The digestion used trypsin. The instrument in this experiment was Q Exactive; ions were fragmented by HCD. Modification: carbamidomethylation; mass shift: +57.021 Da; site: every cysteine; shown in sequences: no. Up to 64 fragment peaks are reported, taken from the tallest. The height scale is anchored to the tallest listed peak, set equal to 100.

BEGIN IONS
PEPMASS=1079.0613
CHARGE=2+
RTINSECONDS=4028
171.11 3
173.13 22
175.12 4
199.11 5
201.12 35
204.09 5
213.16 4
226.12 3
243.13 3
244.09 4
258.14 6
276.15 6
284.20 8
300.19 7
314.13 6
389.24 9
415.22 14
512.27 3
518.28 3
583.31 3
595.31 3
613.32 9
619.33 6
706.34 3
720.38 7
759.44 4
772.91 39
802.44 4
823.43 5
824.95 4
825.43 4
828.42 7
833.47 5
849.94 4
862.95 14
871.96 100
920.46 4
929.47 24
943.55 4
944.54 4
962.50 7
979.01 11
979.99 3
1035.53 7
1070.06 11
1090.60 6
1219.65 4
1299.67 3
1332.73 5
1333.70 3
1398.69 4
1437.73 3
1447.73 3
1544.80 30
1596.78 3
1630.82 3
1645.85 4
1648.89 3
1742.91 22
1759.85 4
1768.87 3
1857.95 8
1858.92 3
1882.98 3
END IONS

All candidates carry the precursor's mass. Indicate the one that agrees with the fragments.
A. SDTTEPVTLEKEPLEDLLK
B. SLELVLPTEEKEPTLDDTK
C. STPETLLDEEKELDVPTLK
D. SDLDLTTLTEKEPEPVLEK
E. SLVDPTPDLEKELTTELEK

Candidate E, SLVDPTPDLEKELTTELEK.

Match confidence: 0.99
Matched peaks: 276.15 y2 | 389.24 y3 | 518.28 y4 | 619.33 y5 | 720.38 y6 | 833.47 y7 | 962.50 y8 | 1090.60 y9 | 1219.65 y10 | 1332.73 y11 | 1447.73 y12 | 1544.80 y13 | 772.91 y13++ | 1645.85 y14 | 823.43 y14++ | 1742.91 y15 | 871.96 y15++ | 1857.95 y16 | 929.47 y16++ | 979.01 y17++ | 1035.53 y18++ | 201.12 b2 | 300.19 b3 | 415.22 b4 | 512.27 b5 | 613.32 b6 | 1437.73 b13 | 1768.87 b16 | 258.14 y2-H2O | 862.95 y15-H2O++ | 595.31 b6-H2O | 920.46 b9-H2O | 173.13 a2 | 1070.06 p-H2O++ | 171.11 PT-CO internal | 199.11 PT internal | 213.16 LV internal | 243.13 LE internal | 314.13 DPT internal | 583.31 PDLEK internal